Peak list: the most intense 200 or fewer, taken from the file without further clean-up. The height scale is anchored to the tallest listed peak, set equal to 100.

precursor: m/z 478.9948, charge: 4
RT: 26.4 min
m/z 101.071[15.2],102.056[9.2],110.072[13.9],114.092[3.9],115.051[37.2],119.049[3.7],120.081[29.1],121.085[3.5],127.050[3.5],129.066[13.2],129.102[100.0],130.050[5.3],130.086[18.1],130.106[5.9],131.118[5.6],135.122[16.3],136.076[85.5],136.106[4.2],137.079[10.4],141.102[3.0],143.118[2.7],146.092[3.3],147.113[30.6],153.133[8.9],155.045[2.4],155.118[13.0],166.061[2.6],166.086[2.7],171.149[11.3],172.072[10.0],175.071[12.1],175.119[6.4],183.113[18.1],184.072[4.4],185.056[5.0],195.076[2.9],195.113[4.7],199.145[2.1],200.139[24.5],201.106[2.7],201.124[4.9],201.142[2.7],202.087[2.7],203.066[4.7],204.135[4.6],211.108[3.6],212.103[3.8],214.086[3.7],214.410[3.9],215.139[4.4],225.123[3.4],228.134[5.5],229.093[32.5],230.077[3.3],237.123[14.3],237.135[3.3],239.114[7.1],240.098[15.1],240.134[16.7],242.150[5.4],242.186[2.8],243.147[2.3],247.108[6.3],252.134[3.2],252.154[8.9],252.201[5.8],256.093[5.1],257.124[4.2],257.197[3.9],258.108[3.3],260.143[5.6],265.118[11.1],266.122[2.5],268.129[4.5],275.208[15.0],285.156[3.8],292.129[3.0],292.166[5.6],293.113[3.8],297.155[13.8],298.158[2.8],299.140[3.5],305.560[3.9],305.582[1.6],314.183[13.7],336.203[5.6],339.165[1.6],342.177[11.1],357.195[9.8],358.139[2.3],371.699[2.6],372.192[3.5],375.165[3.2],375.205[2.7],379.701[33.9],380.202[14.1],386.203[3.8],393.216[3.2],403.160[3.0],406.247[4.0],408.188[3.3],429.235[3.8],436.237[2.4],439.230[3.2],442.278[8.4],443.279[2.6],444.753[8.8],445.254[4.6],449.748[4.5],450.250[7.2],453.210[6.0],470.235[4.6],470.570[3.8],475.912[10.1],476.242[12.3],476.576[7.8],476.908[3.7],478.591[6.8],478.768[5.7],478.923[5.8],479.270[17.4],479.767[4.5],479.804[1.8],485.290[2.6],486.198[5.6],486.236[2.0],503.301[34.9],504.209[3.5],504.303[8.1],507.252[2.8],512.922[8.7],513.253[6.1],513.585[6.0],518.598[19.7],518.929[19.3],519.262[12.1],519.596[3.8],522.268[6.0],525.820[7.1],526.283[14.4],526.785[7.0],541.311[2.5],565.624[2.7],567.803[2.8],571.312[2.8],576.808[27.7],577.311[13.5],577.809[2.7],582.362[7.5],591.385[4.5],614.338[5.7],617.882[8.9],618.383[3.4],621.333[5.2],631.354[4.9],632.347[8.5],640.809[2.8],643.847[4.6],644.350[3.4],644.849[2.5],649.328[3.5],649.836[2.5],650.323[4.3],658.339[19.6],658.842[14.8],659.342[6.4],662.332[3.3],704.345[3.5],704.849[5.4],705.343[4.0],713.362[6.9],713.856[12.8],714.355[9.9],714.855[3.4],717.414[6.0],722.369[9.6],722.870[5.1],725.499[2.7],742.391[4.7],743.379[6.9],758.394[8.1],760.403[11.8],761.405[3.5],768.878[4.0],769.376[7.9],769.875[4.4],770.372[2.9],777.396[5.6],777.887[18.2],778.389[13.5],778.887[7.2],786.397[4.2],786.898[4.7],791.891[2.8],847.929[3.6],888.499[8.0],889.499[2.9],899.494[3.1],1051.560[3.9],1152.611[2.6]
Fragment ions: 147.113 -> y(1), 275.208 -> y(2), 406.247 -> y(3), 503.301 -> y(4), 252.154 -> y(4)(2+), 632.347 -> y(5), 760.403 -> y(6), 888.499 -> y(7), 444.753 -> y(7)(2+), 1051.560 -> y(8), 526.283 -> y(8)(2+), 1152.611 -> y(9), 576.808 -> y(9)(2+), 658.339 -> y(10)(2+), 439.230 -> y(10)(3+), 722.369 -> y(11)(2+), 786.397 -> y(12)(2+), 115.051 -> b(2), 229.093 -> b(3), 342.177 -> b(4), 470.235 -> b(5), 129.102 -> y(1)-H2O, 130.086 -> y(1)-NH3, 257.197 -> y(2)-H2O, 195.113 -> y(3)-NH3(2+), 485.290 -> y(4)-H2O, 614.338 -> y(5)-H2O, 742.391 -> y(6)-H2O, 743.379 -> y(6)-NH3, 371.699 -> y(6)-H2O(2+), 372.192 -> y(6)-NH3(2+), 436.237 -> y(7)-NH3(2+), 567.803 -> y(9)-H2O(2+), 649.328 -> y(10)-H2O(2+), 713.362 -> y(11)-H2O(2+), 713.856 -> y(11)-NH3(2+), 777.396 -> y(12)-H2O(2+), 777.887 -> y(12)-NH3(2+), 453.210 -> b(5)-NH3, 314.183 -> a(4), 285.156 -> int GNI, 357.195 -> int PMK, 375.205 -> int TYK-H2O, 386.203 -> int KQE, 393.216 -> int TYK, 486.236 -> int EPMK, 101.071 -> Imm-Q, 102.056 -> Imm-E, 136.076 -> Imm-Y, 130.106 -> y(1)-H2O M+1, 137.079 -> Imm-Y M+1, 445.254 -> y(7)(2+) M+1, 504.303 -> y(4) M+1, 526.785 -> y(8)(2+) M+1, 577.311 -> y(9)(2+) M+1, 577.809 -> y(9)(2+) M+2, 658.842 -> y(10)(2+) M+1, 659.342 -> y(10)(2+) M+2, 714.355 -> y(11)-NH3(2+) M+1, 714.855 -> y(11)-NH3(2+) M+2, 722.870 -> y(11)(2+) M+1, 761.405 -> y(6) M+1, 778.389 -> y(12)-NH3(2+) M+1, 778.887 -> y(12)-NH3(2+) M+2, 786.898 -> y(12)(2+) M+1, 889.499 -> y(7) M+1
Putative IDs:
  GGNIQQYTYKQEPMKK [99%]
Modified residues: none | Formula: C84H133N23O26S | Precursor error: -0.6 ppm | Matched intensity: 48% | Cleavages seen: 14 of 15 | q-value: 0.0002 | Protein match: Proteoglycan 4 (Prg4, Q9JM99) | Taxon: Mus musculus | Neutral mass: 1911.950 Da | Residues the ladder does not order: none

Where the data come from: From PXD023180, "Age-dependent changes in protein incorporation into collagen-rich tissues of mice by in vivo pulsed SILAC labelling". Sample source (organism): Mus musculus. Experimental condition: treatment: pulsed SILAC heavy lysine diet. Digestion was done with trypsin. MS/MS fragmentation: HCD.